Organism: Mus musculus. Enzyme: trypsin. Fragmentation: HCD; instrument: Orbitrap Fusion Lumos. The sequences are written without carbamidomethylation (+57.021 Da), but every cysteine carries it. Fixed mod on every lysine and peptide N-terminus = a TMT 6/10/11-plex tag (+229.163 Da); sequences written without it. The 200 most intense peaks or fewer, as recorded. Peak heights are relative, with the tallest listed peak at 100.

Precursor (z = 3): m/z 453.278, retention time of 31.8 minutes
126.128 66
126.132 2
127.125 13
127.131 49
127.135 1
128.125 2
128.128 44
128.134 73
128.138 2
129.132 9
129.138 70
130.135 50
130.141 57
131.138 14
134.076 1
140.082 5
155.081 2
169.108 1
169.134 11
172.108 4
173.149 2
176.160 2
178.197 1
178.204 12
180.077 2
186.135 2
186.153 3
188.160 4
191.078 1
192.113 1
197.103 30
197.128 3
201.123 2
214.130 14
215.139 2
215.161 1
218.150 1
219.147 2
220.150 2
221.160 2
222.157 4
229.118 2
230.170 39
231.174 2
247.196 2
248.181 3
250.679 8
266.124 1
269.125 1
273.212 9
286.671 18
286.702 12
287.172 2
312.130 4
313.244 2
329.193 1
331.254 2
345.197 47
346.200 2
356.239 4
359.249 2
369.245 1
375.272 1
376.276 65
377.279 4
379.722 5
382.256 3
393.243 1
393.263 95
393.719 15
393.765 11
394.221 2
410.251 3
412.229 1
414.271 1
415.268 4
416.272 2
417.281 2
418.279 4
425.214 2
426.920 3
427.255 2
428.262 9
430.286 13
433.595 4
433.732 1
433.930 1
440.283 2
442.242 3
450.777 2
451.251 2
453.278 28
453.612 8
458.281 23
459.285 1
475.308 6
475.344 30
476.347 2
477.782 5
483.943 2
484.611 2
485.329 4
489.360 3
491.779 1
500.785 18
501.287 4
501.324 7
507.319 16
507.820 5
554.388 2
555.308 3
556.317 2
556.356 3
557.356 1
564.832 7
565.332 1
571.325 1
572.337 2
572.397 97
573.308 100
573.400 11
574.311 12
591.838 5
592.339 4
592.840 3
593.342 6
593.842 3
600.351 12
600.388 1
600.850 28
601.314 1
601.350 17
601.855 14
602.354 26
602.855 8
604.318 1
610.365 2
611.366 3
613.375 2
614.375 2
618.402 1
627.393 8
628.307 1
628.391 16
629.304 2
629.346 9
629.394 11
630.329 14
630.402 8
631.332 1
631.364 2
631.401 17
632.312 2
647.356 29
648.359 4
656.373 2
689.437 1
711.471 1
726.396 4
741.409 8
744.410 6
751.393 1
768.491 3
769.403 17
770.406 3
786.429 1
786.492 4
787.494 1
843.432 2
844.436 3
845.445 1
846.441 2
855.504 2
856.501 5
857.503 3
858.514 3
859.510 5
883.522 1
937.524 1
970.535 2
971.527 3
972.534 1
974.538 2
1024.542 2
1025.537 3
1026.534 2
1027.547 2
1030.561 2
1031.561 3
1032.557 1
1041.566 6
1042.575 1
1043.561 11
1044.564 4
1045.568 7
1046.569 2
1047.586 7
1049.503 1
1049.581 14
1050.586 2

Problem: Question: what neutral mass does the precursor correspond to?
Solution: The expression (m/z − 1.00728) × 3 evaluates to 1356.812 Da.

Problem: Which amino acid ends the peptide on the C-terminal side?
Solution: Lysine [K].

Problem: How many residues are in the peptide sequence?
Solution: 8 residues in total.

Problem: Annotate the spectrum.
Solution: 126.128 (reporter); 126.132 (reporter); 127.125 (reporter); 127.131 (reporter); 127.135 (reporter); 128.125 (reporter); 128.128 (reporter); 128.134 (reporter); 128.138 (reporter); 129.132 (reporter); 129.138 (reporter); 130.135 (reporter); 130.141 (reporter); 131.138 (reporter); 169.134 (internal-PV-CO); 186.135 (internal-GR-CO); 197.128 (internal-PV); 201.123 (internal-ID-CO); 214.130 (internal-GR); 229.118 (internal-ID); 230.170 (tag ion); 231.174 (tag ion isotope); 286.702 (y3^2); 345.197 (b1); 346.200 (b1 isotope); 356.239 (y4-NH3^2); 359.249 (y1-NH3); 376.276 (y1); 377.279 (y1 isotope); 393.263 (y5^2); 393.719 (b5^2); 393.765 (y5^2 isotope); 394.221 (b5^2 isotope); 410.251 (internal-GRPV); 430.286 (a2); 433.732 (b6-NH3^2); 442.242 (b6^2); 450.777 (y6^2); 453.278 (prec^3); 453.612 (prec^3 isotope); 458.281 (b2); 459.285 (b2 isotope); 475.344 (y2); 476.347 (y2 isotope); 491.779 (b7^2); 507.319 (y7^2); 507.820 (y7^2 isotope); 554.388 (y3-H2O); 572.397 (y3); 573.308 (b3); 573.400 (y3 isotope); 574.311 (b3 isotope); 630.329 (b4); 631.332 (b4 isotope); 711.471 (y4-NH3); 768.491 (y5-NH3); 769.403 (b5-NH3); 770.406 (b5-NH3 isotope); 786.429 (b5); 883.522 (y6-NH3)

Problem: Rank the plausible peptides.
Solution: {"DIDGRPVK": "99%"}

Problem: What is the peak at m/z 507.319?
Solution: The ion observed at m/z 507.319 is y7^2. It represents the last 7 residues (IDGRPVK), charge 2+.

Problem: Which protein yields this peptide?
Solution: Dehydrogenase/reductase SDR family member 1 (Dhrs1, Q99L04), residues 266 to 273.

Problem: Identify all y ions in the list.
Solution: y1, y2, y3, y5, y6 and y7.